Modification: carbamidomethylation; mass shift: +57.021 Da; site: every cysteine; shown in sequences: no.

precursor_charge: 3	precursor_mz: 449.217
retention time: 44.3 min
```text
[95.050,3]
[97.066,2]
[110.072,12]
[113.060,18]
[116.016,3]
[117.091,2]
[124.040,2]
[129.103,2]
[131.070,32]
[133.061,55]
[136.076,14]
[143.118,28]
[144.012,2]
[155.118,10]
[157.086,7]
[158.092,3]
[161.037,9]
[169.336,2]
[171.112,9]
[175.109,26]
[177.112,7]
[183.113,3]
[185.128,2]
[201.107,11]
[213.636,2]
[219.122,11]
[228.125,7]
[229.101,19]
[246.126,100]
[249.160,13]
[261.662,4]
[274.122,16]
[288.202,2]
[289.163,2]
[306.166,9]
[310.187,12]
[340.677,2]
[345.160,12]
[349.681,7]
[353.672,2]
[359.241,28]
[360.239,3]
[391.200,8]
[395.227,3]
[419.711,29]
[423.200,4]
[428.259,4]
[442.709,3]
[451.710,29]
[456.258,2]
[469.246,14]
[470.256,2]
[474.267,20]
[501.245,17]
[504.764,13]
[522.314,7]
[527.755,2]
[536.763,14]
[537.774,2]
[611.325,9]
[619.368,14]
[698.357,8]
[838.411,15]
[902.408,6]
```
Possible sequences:
- CLAVGM(ox)SHN(deam)AIR: firm, 99%
Modified residues: oxidation on M6 and deamidation on N9
Share of listed intensity explained: 55%
Cleavages seen: 9 of 11
Source protein: Peroxisome proliferator-activated receptor gamma (PPARG, P37231)
Species: Homo sapiens
Measured neutral mass: 1344.629 Da
Stretches of unproven order: C1-L2, I11-R12
Peak annotations: 110.072 immonium H, 143.118 AV-CO internal, 158.092 y1-NH3, 171.112 AV internal, 185.128 LA internal, 246.126 a2, 274.122 b2, 288.202 y2, 306.166 y5++, 340.677 y6-H2O++, 345.160 b3, 349.681 y6++, 359.241 y3, 391.200 y7-CH4SO++, 419.711 y8-CH4SO++, 423.200 y7++, 442.709 y8-H2O++, 451.710 y8++, 456.258 y4-H2O, 474.267 y4, 501.245 b5, 504.764 y10-CH4SO++, 527.755 y10-H2O++, 536.763 y10++, 611.325 y5, 698.357 y6, 838.411 y8-CH4SO, 902.408 y8

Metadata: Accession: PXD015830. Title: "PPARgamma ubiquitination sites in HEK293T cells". Sample organism: Homo sapiens. The study examines how the aryl hydrocarbon receptor acts as substrate receptor of the CUL4B E3 ubiquitin ligase to target PPARgamma for degradation. Gel bands of PPARgamma from HEK293T cells were analysed by LC-MS/MS to map its ubiquitination sites. Sample details: strain: HEK293T. Protein cleavage by trypsin. Run on Q Exactive.